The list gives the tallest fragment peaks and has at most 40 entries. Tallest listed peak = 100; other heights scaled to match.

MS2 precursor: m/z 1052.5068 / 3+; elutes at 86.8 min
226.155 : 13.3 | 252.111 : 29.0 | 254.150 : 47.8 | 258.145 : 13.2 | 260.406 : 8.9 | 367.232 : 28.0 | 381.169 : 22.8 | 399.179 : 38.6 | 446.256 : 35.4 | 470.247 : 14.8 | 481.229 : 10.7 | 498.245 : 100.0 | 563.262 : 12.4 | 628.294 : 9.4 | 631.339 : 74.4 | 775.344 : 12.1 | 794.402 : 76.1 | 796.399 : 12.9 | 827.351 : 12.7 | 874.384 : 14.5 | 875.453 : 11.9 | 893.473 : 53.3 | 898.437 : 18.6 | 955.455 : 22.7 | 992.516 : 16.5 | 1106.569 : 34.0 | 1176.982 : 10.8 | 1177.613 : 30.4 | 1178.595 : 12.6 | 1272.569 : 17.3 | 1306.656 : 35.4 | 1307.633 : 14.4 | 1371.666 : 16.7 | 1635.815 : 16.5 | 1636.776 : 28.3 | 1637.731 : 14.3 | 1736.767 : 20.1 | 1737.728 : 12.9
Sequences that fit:
* HNFVPMTAGTSEVSDYIEANVVYGQGLEK - 99%
Modifications: none; Monoisotopic mass: 3154.4917 Da; Precursor error: +2.2 ppm; Intensity explained: 68%; Protein: 3-oxoacyl-[acyl-carrier-protein] synthase 2 (fabF, A0A0H2UNK4); Location: 356-384; Taxon: Streptococcus pneumoniae; Precursor neutral mass: 3154.499 Da; Stretches of unproven order: H1-N2, P5-A8, T10-E12, V13-Y16, N20-V21, G24-Q25, G26-K29
Peak labels: b4+ 498.245; y7+ 794.402; y6+ 631.339; y8+ 893.473; b3+ 399.179; y12+ 1306.656; y4+ 446.256; y10+ 1106.569; y11+ 1177.613; b2+ 252.111; b3-H2O+ 381.169; b9+ 955.455; b16+ 1736.767; b8+ 898.437; b12+ 1272.569; a4+ 470.247; y2-H2O+ 258.145; b11-H2O++ 563.262; y8-H2O+ 875.453

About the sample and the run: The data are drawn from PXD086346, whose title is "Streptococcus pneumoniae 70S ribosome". Sample origin: Streptococcus pneumoniae TIGR4. Recorded for this sample: strain: TIGR4; material: purified 70S ribosome; extract: in-gel trypsin digest, three gel slices. Cleavage enzyme: trypsin. Acquisition was done on Q Exactive HF.